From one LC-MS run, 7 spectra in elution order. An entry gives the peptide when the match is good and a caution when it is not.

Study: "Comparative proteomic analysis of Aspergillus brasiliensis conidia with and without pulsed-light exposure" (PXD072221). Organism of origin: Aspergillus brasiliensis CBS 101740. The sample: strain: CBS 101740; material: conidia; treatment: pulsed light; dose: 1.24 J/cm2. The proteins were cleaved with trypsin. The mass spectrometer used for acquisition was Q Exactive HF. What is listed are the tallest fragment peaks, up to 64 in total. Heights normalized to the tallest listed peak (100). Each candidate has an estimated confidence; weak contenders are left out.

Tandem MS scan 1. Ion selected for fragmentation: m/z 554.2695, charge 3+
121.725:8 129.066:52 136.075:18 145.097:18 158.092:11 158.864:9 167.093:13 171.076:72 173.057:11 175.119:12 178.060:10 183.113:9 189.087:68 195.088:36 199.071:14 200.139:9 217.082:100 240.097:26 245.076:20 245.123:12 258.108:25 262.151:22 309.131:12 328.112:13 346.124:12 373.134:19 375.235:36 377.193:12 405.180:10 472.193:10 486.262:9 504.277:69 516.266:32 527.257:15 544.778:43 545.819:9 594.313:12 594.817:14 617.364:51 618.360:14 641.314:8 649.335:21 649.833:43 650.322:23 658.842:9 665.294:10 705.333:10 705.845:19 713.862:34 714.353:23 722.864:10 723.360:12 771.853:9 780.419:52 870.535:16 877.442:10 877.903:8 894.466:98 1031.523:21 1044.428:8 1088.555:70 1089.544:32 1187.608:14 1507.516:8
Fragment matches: -
Suggested sequence: unassigned
Neutral mass: 1659.787 Da

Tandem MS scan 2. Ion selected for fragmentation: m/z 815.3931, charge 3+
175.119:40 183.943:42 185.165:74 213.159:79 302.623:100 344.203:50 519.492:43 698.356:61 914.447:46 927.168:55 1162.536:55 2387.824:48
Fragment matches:
175.119  y1
185.165  a2
213.159  b2
344.203  b3
698.356  y6
914.447  y8
1162.536  y10
Suggested sequence: VLMVSISHDNGQTFTDHGEISR selected as M+1
Assignment confidence: likely
Competing matches: VLMVSISHDN[Deamidated]GQTFTDHGEISR (unlikely)
Organism: Aspergillus brasiliensis
Neutral mass: 2443.157 Da (M+1 peak)

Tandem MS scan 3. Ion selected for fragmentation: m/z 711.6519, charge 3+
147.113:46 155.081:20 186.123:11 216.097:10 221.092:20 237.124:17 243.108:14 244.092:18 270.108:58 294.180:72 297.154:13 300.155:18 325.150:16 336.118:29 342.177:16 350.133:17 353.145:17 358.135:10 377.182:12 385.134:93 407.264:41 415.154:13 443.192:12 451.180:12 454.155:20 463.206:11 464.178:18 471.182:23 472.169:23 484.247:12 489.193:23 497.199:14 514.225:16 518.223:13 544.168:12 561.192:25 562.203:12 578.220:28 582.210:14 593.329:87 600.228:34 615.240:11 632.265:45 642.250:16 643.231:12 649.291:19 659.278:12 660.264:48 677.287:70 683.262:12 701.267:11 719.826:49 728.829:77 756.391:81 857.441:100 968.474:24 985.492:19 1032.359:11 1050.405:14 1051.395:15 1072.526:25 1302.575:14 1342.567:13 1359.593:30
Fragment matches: -
Suggested sequence: no reliable match
Neutral mass: 2131.934 Da

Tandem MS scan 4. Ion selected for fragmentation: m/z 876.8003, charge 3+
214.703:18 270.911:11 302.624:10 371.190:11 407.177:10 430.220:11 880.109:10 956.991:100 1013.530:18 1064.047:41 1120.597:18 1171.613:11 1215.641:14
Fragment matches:
371.190  b4-H2O
956.991  y16++
1013.530  y17++
1064.047  y18++
1120.597  y19++
Suggested sequence: SLSTITIPETVVND[Methyl]TDDRQIIQR
Assignment confidence: unlikely
Competing matches: SLSTITIPETVVNDTD[Methyl]DRQIIQR (unlikely); SLSTITIPETVVNDTDD[Methyl]RQIIQR (unlikely); SLSTITIPE[Methyl]TVVNDTDDRQIIQR (unlikely)
Neutral mass: 2627.379 Da

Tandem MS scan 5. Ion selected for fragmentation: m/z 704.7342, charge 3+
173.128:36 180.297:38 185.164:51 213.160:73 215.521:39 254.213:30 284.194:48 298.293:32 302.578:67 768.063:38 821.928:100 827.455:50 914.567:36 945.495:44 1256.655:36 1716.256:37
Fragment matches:
185.164  a2
213.160  b2
284.194  b3
821.928  y15++
945.495  y8
Suggested sequence: VLALAPTLSGELEAEKAELR selected as M+2
Assignment confidence: possible
Neutral mass: 2111.181 Da (M+2 peak)

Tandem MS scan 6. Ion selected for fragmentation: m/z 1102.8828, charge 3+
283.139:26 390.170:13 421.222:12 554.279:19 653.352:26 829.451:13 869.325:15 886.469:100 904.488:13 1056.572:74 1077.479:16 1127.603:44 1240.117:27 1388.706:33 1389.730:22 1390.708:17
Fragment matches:
283.139  int. PGQ
554.279  b5
653.352  b6
829.451  y7
886.469  y8
1056.572  y10
1077.479  b9
1127.603  y11
1388.706  y13
Suggested sequence: EVDPLVYNM[Oxidation]SLEDPGQINFAGIGGLNEQIR selected as M+2
Assignment confidence: likely
Competing matches: EVDPLVYNMSLEDP[Oxidation]GQINFAGIGGLNEQIR selected as M+2 (unlikely)
Organism: Aspergillus brasiliensis
Neutral mass: 3305.627 Da (M+2 peak)

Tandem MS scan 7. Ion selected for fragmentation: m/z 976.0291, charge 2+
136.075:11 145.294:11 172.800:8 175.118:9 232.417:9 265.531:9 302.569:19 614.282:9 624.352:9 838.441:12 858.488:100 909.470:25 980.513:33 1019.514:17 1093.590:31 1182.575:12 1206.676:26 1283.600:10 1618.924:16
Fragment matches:
175.118  y1
838.441  y8
858.488  y17++
909.470  y9
980.513  y10
1093.590  y11
1206.676  y12
1618.924  y16
Suggested sequence: M[Oxidation]SPPTTLLLAAFAGSSITR selected as M+1
Assignment confidence: probable
Share of listed intensity explained: 67%
Organism: Aspergillus brasiliensis
Neutral mass: 1950.044 Da (M+1 peak)